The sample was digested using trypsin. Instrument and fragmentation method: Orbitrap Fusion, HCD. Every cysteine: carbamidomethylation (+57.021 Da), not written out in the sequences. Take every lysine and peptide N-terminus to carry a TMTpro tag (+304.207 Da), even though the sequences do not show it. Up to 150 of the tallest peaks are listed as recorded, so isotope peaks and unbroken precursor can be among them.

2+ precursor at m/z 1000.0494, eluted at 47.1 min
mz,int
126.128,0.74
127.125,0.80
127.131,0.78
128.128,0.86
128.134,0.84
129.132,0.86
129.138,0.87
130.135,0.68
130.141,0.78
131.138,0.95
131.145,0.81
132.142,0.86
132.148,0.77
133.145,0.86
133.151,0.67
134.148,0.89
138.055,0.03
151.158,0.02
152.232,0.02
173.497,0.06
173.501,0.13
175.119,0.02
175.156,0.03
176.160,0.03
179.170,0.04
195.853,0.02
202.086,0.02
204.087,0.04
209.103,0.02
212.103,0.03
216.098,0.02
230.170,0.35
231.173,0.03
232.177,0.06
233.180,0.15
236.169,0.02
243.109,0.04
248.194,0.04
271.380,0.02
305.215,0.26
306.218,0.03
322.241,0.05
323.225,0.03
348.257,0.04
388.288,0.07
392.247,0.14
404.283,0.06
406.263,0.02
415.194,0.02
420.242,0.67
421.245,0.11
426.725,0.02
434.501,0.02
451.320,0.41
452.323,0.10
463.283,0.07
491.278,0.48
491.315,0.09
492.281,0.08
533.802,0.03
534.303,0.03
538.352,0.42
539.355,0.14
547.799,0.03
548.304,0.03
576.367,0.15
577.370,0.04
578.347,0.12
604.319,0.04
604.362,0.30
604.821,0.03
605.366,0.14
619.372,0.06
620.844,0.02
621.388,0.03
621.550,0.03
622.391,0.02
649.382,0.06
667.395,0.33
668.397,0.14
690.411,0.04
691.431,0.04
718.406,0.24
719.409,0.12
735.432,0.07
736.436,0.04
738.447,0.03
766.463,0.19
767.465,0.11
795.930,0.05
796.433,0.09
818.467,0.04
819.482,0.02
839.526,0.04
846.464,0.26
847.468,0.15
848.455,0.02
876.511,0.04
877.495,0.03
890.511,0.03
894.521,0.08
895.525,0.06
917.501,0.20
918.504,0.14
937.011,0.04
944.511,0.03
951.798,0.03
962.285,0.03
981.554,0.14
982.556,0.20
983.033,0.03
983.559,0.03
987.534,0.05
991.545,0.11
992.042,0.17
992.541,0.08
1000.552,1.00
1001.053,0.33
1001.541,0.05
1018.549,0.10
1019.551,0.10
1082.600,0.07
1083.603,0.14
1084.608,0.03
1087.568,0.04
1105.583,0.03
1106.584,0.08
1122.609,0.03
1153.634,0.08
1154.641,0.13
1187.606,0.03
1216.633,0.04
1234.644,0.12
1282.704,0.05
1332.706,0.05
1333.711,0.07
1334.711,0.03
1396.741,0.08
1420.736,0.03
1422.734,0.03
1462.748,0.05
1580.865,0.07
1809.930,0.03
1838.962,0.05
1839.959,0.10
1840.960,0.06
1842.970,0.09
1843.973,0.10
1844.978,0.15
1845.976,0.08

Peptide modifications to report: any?
No, none to report.

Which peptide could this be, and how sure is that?
- DALNQATSQVESK - near certain, 99%

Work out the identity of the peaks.
131.138 = tag reporter, 134.148 = tag reporter, 129.138 = tag reporter, 129.132 = tag reporter, 133.145 = tag reporter, 132.142 = tag reporter, 128.128 = tag reporter, 128.134 = tag reporter, 131.145 = tag reporter, 127.125 = tag reporter, 127.131 = tag reporter, 130.141 = tag reporter, 132.148 = tag reporter, 126.128 = tag reporter, 130.135 = tag reporter, 420.242 = b(1), 133.151 = tag reporter, 491.278 = b(2), 538.352 = y(2), 451.320 = y(1), 667.395 = y(3), 604.362 = b(3), 305.215 = cleaved tag, 846.464 = b(5), 718.406 = b(4), 917.501 = b(6), 766.463 = y(4), 992.042 = parent-NH3^2 M+1, 576.367 = a(3), 847.468 = b(5) M+1, 605.366 = b(3) M+1, 668.397 = y(3) M+1, 539.355 = y(2) M+1, 918.504 = b(6) M+1, 981.554 = y(6), 392.247 = a(1), 719.409 = b(4) M+1, 991.545 = parent-NH3^2, 421.245 = b(1) M+1, 767.465 = y(4) M+1, 452.323 = y(1) M+1, 1019.551 = b(7) M+1, 1018.549 = b(7), 492.281 = b(2) M+1, 894.521 = y(5), 1153.634 = y(8), 992.541 = parent-NH3^2 M+2, 463.283 = a(2), 1082.600 = y(7), 1333.711 = b(10) M+1, 895.525 = y(5) M+1, 649.382 = y(3)-H2O, 1332.706 = b(10), 818.467 = a(5), 1087.568 = b(8)-H2O, 243.109 = NQ internal, 876.511 = y(5)-H2O, 690.411 = a(4), 577.370 = a(3) M+1, 1334.711 = b(10) M+2, 877.495 = y(5)-NH3, 1105.583 = b(8), 306.218 = cleaved tag M+1, 415.194 = NQAT internal, 216.098 = SQ internal

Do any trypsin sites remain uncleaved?
Zero.